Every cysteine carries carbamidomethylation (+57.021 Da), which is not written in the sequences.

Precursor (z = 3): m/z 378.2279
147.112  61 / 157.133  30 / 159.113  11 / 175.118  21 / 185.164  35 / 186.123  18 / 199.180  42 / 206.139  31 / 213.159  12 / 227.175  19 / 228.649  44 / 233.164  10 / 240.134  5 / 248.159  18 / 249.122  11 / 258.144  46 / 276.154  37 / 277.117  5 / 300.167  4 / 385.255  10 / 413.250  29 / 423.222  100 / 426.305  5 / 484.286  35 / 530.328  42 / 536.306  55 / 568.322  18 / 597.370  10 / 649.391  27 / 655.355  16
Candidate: GKNIALIFEK
How sure: 70%
Lower-ranked matches: GKNIALLFEK, probability 25%
Leucine and isoleucine cannot be told apart here.
Measured neutral mass: 1131.662 Da
Peak identities for the leading candidate:
y3: 423.222
y1: 147.112
y4: 536.306
y2-H2O: 258.144
LI-CO internal: 199.180
y2: 276.154
b5: 484.286
b4: 413.250
y5: 649.391
LI internal: 227.175
b2: 186.123
FE-CO internal: 249.122
b6: 597.370
a4: 385.255
FE internal: 277.117
b3: 300.167

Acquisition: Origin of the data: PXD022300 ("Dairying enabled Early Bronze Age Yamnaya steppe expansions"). Ancient dental calculus from individuals of the western Eurasian steppe, from the Eneolithic to the Late Bronze Age, was analysed by shotgun palaeoproteomics. The aim was to detect dietary milk proteins and their animal source, and to test whether dairying began at the start of the Early Bronze Age. Each run is one individual's calculus extract. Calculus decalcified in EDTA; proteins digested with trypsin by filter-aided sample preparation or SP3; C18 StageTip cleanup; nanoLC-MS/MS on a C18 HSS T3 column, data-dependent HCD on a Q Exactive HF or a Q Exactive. Sample conditions: organism: Homo sapiens; material: dental calculus (ancient). The digesting enzyme was trypsin. The mass spectrometer used for acquisition was Q Exactive HF.